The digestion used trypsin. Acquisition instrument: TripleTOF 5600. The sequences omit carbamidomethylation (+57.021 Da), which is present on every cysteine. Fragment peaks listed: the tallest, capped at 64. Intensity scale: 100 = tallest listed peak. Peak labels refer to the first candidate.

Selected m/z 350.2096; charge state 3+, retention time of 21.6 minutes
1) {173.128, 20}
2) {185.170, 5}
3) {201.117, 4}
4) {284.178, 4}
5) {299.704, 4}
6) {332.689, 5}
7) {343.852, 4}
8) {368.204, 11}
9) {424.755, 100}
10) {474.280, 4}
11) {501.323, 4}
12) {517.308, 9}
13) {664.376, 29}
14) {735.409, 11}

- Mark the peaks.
  173.13 -> a2 | 332.69 -> y6 2+ | 368.20 -> y7 2+ | 424.76 -> y8 2+ | 474.28 -> y9 2+ | 517.31 -> y5 | 664.38 -> y6 | 735.41 -> y7

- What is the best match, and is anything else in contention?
  * TVIAFGGQKK	99%

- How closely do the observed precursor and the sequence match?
  Calculated m/z: 350.2098; error: -0.7 ppm.

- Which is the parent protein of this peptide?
  ATP-dependent translocase ABCB1 (Abcb1a, P21447), residues 259 to 268.

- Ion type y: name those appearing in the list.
  y5, y6, y7, y8 and y9.

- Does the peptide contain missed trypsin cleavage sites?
  missed=1; after K9.